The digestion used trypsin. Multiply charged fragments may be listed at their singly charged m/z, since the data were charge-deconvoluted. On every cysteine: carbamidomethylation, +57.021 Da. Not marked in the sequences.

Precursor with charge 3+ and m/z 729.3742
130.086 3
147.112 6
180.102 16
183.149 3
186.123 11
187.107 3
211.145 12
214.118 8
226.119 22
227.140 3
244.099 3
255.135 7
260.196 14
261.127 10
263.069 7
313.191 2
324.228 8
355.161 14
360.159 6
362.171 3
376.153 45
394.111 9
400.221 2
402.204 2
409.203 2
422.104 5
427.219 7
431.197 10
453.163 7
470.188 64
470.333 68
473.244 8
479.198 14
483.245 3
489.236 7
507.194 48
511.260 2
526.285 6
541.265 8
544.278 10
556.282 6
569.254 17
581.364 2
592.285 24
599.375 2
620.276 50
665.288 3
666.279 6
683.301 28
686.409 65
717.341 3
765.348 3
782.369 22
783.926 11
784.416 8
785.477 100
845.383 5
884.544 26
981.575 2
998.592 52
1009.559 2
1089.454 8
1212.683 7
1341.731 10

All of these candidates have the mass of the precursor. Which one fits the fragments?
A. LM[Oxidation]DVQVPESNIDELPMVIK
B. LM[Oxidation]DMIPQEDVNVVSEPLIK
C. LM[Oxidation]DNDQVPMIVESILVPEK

Select B (LM[Oxidation]DMIPQEDVNVVSEPLIK). Matching the b and y ions to the spectrum gives 4 for A, 17 for B and 5 for C.

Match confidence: 0.98
Annotated peaks: y1-NH3 = 130.086; y1 = 147.112; int. IP-CO = 183.149; int. VN-CO = 186.123; int. VS = 187.107; int. IP = 211.145; int. VN = 214.118; int. PQ = 226.119; y2 = 260.196; b2 = 261.127; int. M[Oxidation]D = 263.069; int. PLI = 324.228; int. PQE = 355.161; int. DMI = 360.159; b3 = 376.153; int. M[Oxidation]DM = 394.111; int. NVVS = 400.221; int. SEPL = 427.219; int. PQED = 470.188; y4 = 470.333; a4 = 479.198; b4 = 507.194; b5-CH4SO = 556.282; int. PQEDV = 569.254; y5-H2O = 581.364; a5 = 592.285; y5 = 599.375; b5 = 620.276; int. PQEDVN = 683.301; y6 = 686.409; y14++ = 783.926; y7 = 785.477; b7 = 845.383; y8 = 884.544; y9 = 998.592; b9 = 1089.454; y11 = 1212.683; y12 = 1341.731